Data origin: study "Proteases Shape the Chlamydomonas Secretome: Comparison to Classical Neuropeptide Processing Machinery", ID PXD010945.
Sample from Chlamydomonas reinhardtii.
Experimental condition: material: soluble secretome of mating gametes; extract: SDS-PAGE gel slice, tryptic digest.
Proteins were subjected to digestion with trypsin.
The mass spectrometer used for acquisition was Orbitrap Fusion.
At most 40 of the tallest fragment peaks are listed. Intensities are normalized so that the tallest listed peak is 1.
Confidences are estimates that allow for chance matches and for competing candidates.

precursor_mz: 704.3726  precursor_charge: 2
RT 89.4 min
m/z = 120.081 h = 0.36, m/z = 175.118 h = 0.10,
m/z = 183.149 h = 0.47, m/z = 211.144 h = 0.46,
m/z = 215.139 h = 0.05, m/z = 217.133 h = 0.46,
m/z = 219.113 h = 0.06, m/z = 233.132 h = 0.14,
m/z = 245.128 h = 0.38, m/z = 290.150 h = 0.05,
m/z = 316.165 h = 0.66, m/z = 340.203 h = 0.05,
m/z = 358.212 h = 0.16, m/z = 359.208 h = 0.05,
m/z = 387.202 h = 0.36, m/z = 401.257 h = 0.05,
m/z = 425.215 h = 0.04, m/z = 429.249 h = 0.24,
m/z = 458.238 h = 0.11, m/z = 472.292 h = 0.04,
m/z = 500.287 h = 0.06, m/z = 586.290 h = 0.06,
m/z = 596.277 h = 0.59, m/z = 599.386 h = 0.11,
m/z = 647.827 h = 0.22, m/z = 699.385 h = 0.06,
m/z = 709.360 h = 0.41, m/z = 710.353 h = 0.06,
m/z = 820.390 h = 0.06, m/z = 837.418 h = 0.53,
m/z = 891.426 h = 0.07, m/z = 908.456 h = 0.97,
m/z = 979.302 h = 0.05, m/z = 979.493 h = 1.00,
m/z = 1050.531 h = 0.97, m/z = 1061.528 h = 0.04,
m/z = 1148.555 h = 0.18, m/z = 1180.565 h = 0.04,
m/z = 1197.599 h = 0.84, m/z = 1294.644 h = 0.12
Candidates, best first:
1) LPFAAAQIGNSYR (prob. 0.99)
Monoisotopic mass: 1406.7306 Da
Mass error: -0.0 ppm
Explained intensity: 93%
Bonds covered: 10 of 12
From protein: Glycine--tRNA ligase (CHLRE_05g233800v5, A0A2K3DRT1)
Organism: Chlamydomonas reinhardtii
Measured neutral mass: 1406.731 Da
Residues the ladder does not order: G9-N10, S11-Y12
Interpreted peaks: {"immonium F": 120.081, "y1": 175.118, "a2": 183.149, "b2": 211.144, "int PF-CO": 217.133, "int FA": 219.113, "int PF": 245.128, "int FAA": 290.150, "int PFA": 316.165, "b3-H2O": 340.203, "b3": 358.212, "int PFAA": 387.202, "a4": 401.257, "y3": 425.215, "b4": 429.249, "int PFAAA": 458.238, "a5": 472.292, "b5": 500.287, "y5": 596.277, "y12(2+)": 647.827, "b7": 699.385, "y6": 709.360, "y7-NH3": 820.390, "y7": 837.418, "y8-NH3": 891.426, "y8": 908.456, "y9": 979.493, "y10": 1050.531, "y11-NH3": 1180.565, "y11": 1197.599, "y12": 1294.644}